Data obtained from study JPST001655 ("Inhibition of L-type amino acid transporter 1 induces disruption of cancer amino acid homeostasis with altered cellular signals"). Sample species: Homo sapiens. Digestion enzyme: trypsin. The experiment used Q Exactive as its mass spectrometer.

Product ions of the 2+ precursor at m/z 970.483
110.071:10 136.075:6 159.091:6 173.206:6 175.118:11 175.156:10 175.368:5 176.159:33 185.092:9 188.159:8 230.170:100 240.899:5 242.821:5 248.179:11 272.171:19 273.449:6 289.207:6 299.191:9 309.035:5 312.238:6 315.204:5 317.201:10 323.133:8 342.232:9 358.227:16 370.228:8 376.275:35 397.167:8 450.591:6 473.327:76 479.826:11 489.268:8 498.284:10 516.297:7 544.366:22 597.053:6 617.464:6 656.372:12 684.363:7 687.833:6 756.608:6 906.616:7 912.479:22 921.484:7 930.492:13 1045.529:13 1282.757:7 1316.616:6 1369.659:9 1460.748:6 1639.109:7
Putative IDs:
1. (+229.16)-S(+79.97)AQWLDQEEAPK(+229.16) (99%)
Modifications: a TMT 6/10/11-plex tag on the N-terminus, phosphorylation on S1 and a TMT 6/10/11-plex tag on K12 | Theoretical neutral mass: 1938.9494 Da | Share of listed intensity explained: 53% | Backbone bonds with an ion: 6 of 11 | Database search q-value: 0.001 | Protein match: Histone-lysine N-methyltransferase SETMAR (SETMAR, Q53H47) | Residues: 508-519 | Taxon: Homo sapiens | Observed mass: 1938.951 Da | Order taken from the database: A2-L5, Q7-E9
Marked peaks:
| m/z | ion |
|---|---|
| 159.091 | imm. W |
| 230.170 | whole tag |
| 370.228 | b(2)-H3PO4+ |
| 376.275 | y(1)+ |
| 397.167 | b(1)+ |
| 473.327 | y(2)+ |
| 498.284 | b(3)-H3PO4+ |
| 544.366 | y(3)+ |
| 656.372 | y(4)-NH3+ |
| 684.363 | b(4)-H3PO4+ |
| 912.479 | b(6)-H3PO4+ |
| 921.484 | parent-H3PO4++ |
| 930.492 | y(6)+ |
| 1045.529 | y(7)+ |
| 1369.659 | b(10)-H3PO4+ |